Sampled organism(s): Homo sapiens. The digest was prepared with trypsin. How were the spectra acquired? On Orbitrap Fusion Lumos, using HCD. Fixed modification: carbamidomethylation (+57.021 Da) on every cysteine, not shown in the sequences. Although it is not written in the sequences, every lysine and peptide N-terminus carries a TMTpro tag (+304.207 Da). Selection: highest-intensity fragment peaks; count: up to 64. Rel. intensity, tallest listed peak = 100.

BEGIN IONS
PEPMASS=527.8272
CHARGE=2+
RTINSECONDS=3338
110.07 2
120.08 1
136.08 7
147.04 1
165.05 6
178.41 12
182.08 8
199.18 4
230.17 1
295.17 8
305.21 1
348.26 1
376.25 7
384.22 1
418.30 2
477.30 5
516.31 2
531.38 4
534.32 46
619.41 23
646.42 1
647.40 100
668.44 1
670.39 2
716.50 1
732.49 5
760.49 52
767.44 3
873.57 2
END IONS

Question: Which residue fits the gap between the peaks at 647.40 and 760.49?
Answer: The gap comes to 113.09. The residue that fits is leucine or isoleucine (L/I), residue mass 113.08.

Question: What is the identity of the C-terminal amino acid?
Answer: Tyrosine, Y.

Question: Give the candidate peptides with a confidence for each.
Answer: ATGILLY [almost certain, 99%]

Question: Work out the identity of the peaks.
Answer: 182.08 (y1); 295.17 (y2); 376.25 (b1); 477.30 (b2); 534.32 (b3); 647.40 (b4); 760.49 (b5); 873.57 (b6); 516.31 (b3-H2O); 348.26 (a1); 619.41 (a4); 732.49 (a5); 136.08 (Y immonium); 305.21 (intact tag)

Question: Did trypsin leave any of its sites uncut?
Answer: It has none.

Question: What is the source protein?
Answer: Glutamine--tRNA ligase (QARS1, P47897), residues 51 to 57.

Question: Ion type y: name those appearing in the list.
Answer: y1 and y2.

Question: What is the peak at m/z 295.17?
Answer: m/z 295.17 corresponds to y2, i.e. the last 2 residues (LY), charge 1+.